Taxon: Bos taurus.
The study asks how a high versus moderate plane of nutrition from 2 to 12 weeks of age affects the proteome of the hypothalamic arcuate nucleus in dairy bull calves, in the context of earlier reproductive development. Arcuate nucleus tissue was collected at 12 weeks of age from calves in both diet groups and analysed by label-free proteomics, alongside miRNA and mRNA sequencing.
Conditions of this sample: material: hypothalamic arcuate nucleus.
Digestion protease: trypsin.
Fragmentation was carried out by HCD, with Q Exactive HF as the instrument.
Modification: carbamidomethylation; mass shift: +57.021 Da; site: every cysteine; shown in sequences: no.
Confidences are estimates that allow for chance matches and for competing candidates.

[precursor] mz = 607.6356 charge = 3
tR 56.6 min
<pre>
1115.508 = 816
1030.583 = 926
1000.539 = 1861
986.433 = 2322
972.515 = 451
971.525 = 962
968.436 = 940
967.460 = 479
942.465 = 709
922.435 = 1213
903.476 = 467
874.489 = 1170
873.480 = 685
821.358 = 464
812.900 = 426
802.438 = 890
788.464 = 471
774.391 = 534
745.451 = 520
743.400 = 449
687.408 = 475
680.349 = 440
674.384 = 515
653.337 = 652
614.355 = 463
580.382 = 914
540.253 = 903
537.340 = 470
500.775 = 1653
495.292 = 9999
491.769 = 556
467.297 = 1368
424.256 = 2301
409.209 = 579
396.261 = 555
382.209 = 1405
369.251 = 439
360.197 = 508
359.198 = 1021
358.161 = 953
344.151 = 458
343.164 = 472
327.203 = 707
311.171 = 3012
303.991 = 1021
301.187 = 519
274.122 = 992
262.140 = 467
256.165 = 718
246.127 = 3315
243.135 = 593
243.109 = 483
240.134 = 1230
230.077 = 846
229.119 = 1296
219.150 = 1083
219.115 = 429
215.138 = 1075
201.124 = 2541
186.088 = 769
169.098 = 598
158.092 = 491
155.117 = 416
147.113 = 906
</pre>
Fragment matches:
- 147.113: y1+
- 687.408: y6+
- 788.464: y7+
- 903.476: y8+
- 1000.539: y9+
- 500.775: y9++
- 774.391: y14++
- 274.122: b2+
- 821.358: b7+
- 491.769: y9-H2O++
- 246.127: a2+
Peptide candidates:
#1 CIMTTVDPDTGVIDRK - 90%
Modifications: only the fixed ones
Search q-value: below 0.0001
From protein: Mitochondrial amidoxime reducing component 2 (MTARC2, Q1LZH1)
Location: 272-287
Protein's organism: Bos taurus
Precursor neutral mass: 1819.885 Da
Order taken from the database: C1-I2, M3-D7, G11-R15